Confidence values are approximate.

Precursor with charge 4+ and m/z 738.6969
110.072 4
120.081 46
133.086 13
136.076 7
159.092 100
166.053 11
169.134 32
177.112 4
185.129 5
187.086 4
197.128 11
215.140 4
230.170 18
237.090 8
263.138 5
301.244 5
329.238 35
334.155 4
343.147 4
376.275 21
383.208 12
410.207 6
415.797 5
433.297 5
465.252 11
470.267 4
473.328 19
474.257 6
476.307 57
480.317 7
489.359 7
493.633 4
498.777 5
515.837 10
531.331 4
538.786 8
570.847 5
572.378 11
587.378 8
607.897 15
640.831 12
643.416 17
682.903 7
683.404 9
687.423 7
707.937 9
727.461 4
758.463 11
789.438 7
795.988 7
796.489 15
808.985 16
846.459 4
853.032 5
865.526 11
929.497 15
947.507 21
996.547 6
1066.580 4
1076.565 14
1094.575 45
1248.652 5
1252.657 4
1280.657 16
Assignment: IALQNAASVAGLLLTTEAAIAEK(+229.16)PK(+229.16) (99%)
Monoisotopic mass: 2950.7473 Da
Error: +3.8 ppm
Matched intensity: 22%
Cleavages seen: 14 of 24
Neutral mass: 2950.758 Da
Order not shown by the fragments: I1-A2, L3-G11
Marked peaks: 376.28 y_1 | 473.33 y_2 | 415.80 y_3^2+ | 480.32 y_4^2+ | 515.84 y_5^2+ | 572.38 y_6^2+ | 607.90 y_7^2+ | 643.42 y_8^2+ | 707.94 y_9^2+ | 758.46 y_10^2+ | 808.99 y_11^2+ | 865.53 y_12^2+ | 185.13 b_2 | 996.55 b_11 | 230.17 intact tag

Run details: Material from Oceanidesulfovibrio marinus was analysed. The sample: run type: fraction series; strain: CS1; material: cells. The proteins had been digested by trypsin. The fragmentation method was HCD, and the measurements were made on Q Exactive Plus.